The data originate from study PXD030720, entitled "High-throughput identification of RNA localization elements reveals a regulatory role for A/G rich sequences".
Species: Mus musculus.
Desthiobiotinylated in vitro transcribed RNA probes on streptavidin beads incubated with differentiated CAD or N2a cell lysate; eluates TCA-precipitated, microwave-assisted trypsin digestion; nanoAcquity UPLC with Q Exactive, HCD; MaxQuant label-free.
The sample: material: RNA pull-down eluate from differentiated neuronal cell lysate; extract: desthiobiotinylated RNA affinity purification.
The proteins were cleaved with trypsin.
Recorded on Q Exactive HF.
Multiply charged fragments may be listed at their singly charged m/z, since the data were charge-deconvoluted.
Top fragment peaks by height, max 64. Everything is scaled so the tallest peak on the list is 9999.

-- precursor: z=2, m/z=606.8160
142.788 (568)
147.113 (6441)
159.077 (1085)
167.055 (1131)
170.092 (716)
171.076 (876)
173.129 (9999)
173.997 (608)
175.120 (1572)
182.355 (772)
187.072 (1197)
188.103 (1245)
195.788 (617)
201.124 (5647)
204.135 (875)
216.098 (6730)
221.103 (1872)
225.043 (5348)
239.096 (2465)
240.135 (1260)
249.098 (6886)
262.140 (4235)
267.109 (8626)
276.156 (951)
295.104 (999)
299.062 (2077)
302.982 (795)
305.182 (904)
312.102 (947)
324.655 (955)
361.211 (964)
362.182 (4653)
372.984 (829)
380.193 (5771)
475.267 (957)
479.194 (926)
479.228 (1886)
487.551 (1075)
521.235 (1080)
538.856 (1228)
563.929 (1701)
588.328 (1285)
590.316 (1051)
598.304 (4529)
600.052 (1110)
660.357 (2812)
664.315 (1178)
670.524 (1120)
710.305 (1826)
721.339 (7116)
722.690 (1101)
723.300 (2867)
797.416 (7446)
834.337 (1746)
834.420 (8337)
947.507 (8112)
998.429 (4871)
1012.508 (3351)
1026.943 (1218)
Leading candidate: SLSQHVEAVDK (secure)
Modifications: none
Calculated mass: 1211.6146 Da
Precursor mass error: +2.3 ppm
Intensity explained: 33%
Bonds covered: 6 of 10
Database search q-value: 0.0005
Protein match: Cerebellar degeneration-related protein 2-like (Cdr2l, A2A6T1)
Order not fixed by the main ion series: S1-L2, S3-Q4, V6-A8
Ions assigned: [(173.129, "a2"), (834.420, "b8-H2O"), (797.416, "y7"), (147.113, "y1"), (201.124, "b2"), (598.304, "precursor-NH3^2"), (262.140, "y2"), (1012.508, "y9"), (660.357, "y6"), (361.211, "y3")]